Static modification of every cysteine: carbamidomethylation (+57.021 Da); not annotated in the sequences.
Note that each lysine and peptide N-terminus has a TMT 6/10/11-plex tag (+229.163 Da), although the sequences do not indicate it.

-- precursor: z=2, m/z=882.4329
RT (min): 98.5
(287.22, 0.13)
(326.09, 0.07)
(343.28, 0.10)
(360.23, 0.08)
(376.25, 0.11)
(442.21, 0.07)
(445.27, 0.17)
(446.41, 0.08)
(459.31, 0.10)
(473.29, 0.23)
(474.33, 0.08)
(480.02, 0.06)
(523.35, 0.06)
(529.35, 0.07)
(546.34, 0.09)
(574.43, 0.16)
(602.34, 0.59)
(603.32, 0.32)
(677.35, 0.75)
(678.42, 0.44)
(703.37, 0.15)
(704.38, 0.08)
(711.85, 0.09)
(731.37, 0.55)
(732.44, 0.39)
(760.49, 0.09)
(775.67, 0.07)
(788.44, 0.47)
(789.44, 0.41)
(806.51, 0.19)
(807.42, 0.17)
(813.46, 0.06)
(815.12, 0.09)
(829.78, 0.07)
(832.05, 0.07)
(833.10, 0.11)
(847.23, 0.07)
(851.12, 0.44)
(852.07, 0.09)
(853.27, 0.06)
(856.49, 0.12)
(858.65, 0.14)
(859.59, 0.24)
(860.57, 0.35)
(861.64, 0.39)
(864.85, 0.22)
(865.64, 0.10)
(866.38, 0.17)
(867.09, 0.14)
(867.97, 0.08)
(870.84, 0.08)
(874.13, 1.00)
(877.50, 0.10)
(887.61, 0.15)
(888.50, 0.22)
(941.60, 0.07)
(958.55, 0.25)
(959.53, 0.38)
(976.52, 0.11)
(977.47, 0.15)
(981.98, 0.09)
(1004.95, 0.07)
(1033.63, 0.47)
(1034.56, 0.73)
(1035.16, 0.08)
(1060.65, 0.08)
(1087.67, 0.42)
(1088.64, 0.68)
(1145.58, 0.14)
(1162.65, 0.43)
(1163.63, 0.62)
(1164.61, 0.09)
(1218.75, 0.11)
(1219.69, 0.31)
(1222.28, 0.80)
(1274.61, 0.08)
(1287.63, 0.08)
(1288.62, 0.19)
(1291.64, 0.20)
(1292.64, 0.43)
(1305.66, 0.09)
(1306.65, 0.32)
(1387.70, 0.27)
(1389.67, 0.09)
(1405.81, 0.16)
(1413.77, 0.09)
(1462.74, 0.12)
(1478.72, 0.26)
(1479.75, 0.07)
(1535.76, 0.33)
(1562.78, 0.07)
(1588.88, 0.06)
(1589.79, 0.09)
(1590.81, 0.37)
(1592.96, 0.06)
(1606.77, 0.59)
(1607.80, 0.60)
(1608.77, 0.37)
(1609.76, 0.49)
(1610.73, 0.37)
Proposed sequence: GWEEGVAQ[Deamidated]MSVGQR
Estimated confidence: 99%
Other contenders: none
Modifications: deamidation on Q8
Molecular formula: C72[13C]4H119N20[15N]O25S
Intensity explained: 33%
Cleavages seen: 12 of 13
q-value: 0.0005
Taxon: Homo sapiens
Order taken from the database: G12-Q13
Fragment annotation: 677.35 y6, 602.34 b3, 731.37 b4, 1033.63 y10, 788.44 b5, 1162.65 y11, 1087.67 b8, 1387.70 b11-17, 958.55 b7, 859.59 a6, 473.29 b2, 1291.64 y12, 806.51 y7, 1288.62 b10-17, 445.27 a2, 574.43 a3, 703.37 a4, 887.61 b6, 1145.58 y11-17, 287.22 b1, 976.52 y9, 1218.75 b9, 343.28 y3-17, 877.50 y8, 459.31 y4, 1305.66 b10, 546.34 y5, 1589.79 b13, 760.49 a5, 360.23 y3, 1287.63 b10-18, 1274.61 y12-17, 474.33 b2 iso1, 941.60 b7-17, 529.35 y5-17, 442.21 y4-17

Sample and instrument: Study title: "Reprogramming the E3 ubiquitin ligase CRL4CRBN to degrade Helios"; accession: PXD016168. The biological source of the sample is Homo sapiens. Recorded for this sample: run type: fraction series; strain: Jurkat; material: cells; health: T-cell acute lymphoblastic leukemia cell line; time: 4 hours; tmt channels: vehicle (DMSO) x3, ALV1 1 µM, ALV2 1 µM; fraction: 14. The protein sample was treated with trypsin for digestion. Instrument = Orbitrap Fusion Lumos; fragmentation = CID. The fragment scans are low resolution (about ±0.5 m/z).